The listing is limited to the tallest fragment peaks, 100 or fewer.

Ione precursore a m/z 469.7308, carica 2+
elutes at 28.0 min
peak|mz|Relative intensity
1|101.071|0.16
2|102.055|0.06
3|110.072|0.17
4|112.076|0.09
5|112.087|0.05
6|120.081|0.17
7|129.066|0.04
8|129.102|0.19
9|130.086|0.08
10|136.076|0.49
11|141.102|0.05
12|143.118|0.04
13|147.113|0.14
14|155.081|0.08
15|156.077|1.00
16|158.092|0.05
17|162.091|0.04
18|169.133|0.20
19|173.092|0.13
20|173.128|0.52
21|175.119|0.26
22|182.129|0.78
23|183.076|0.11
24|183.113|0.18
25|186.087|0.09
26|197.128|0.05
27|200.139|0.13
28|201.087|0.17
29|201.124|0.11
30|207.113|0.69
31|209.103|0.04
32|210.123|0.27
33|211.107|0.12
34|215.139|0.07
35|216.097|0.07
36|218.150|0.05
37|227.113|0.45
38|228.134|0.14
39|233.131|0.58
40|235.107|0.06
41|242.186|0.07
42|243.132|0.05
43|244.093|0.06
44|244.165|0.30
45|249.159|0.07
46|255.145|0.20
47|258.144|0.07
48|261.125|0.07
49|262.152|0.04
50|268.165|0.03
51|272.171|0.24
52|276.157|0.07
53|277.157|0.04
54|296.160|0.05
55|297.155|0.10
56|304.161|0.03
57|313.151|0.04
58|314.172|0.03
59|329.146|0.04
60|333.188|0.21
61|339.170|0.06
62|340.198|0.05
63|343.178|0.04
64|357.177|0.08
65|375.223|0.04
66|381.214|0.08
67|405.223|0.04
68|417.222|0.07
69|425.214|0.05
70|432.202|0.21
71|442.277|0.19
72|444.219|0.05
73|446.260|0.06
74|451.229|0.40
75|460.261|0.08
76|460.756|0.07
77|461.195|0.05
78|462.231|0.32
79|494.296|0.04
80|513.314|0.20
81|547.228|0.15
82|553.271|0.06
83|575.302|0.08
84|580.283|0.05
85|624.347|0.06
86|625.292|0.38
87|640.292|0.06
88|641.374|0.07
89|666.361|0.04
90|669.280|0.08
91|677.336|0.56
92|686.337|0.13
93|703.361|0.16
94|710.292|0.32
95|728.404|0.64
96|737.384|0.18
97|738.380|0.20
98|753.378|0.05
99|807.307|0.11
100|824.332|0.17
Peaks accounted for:
175.119,y1
262.152,y2
333.188,y3
462.231,y4
625.292,y5
313.151,y5^2
738.380,y6
201.087,b2
314.172,b3
158.092,y1-17
444.219,y4-18
183.076,b2-18
296.160,b3-18
102.055,a1
173.092,a2
112.087,immonium R-17
136.076,immonium Y
Sequences that fit:
- EALYEASR (very high)
Mods: none; Molecular formula: C40H63N11O15; Precursor mass error: -3.7 ppm; Bonds covered: 6 of 7; Source protein: DNA-directed RNA polymerase subunit alpha (rpoA, P06270); Location: 213-220; Species: Marchantia polymorpha; Observed mass: 937.447 Da; Stretches of unproven order: E1-A2

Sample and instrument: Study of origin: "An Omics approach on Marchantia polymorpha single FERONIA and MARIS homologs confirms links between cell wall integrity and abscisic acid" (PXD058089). The biological source of the sample is Marchantia polymorpha. Sample details: run type: fraction series; material: thallus with rhizoids; pooled conditions: Tak-1, Tak-2, Mpfer-1, Mpmri-1; extract: strong cation exchange fractionation; fraction: SCX fraction 5. The protein sample was treated with trypsin for digestion. Tandem mass spectra were obtained on Q Exactive Plus by means of HCD fragmentation.